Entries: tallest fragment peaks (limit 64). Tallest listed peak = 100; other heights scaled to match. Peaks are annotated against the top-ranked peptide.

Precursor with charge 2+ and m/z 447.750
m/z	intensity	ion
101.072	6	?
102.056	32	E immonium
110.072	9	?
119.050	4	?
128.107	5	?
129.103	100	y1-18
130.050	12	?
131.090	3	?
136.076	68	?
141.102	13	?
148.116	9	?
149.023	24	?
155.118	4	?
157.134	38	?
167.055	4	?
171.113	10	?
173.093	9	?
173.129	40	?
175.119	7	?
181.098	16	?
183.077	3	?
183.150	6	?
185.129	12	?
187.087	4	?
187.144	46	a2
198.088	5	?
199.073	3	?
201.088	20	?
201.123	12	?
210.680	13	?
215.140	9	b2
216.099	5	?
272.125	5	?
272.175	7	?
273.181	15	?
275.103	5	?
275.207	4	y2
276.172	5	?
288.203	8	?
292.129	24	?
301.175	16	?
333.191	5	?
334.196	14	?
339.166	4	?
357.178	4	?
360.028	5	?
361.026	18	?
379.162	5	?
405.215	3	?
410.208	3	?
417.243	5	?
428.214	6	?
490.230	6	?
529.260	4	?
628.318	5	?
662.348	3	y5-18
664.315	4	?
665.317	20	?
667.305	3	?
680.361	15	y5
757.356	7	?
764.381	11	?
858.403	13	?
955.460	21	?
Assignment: TLEEFKK (uncertain, 40%)
Neutral mass: 893.485 Da

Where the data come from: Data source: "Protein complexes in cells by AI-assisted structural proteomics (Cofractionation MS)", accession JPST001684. Sample species: Bacillus subtilis subsp. subtilis str. 168. Sample details: strain: 168. The proteins were cleaved with trypsin. Acquired on Q Exactive.